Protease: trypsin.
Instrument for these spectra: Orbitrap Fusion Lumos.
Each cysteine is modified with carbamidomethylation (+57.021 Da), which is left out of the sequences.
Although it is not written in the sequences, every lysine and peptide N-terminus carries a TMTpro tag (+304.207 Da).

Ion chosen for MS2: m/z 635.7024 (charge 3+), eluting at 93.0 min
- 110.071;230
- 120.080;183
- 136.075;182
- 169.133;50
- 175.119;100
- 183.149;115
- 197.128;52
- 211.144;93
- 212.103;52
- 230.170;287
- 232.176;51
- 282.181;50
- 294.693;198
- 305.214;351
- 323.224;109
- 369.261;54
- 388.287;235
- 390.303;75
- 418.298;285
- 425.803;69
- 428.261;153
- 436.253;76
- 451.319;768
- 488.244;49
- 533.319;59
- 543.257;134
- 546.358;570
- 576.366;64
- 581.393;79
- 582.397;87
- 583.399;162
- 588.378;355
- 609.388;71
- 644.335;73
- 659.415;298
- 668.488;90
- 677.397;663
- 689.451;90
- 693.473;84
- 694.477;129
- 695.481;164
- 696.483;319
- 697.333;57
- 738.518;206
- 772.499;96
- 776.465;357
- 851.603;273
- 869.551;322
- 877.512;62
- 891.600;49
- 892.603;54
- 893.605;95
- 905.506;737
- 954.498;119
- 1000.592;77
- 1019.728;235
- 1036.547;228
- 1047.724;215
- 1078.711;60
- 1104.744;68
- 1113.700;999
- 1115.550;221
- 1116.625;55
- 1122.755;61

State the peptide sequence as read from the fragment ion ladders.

Precursor neutral mass is 1904.085 Da (m/z 635.7024, charge state 3+).

y ladder, starting at 19.018 for water plus a proton, read from the C-terminus:
y1 451.319: +432.301 = K(+304.21)
y2 588.378: +137.059 = H
y3 659.415: +71.037 = A
y4 772.499: +113.084 = L/I
y5 869.551: +97.052 = P
y6 1000.592: +131.041 = M
Gap from the last y ion to MH+: 904.50 = a gap (residues unknown)

b ions in order from the N-terminus, measured from a proton (1.007):
b1 418.298: +417.291 = L/I with the terminal +304.21
b2 546.358: +128.060 = Q
b3 677.397: +131.039 = M
b4 776.465: +99.068 = V
b5 905.506: +129.041 = E
b6 1036.547: +131.041 = M

Peptide match LQMVEMPLAHK; calc. mass 1904.087 Da. The ladders do not distinguish L from I.

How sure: 0.99
Ions assigned: 451.319: y(1)+, 905.506: b(5)+, 677.397: b(3)+, 546.358: b(2)+, 776.465: b(4)+, 588.378: y(2)+, 305.214: intact tag, 869.551: y(5)+, 659.415: y(3)+, 418.298: b(1)+, 110.071: immonium H, 1036.547: b(6)+, 294.693: y(2)++, 183.149: int PL-CO, 772.499: y(4)+, 211.144: int PL, 1000.592: y(6)+, 390.303: a(1)+, 877.512: a(5)+, 282.181: int PLA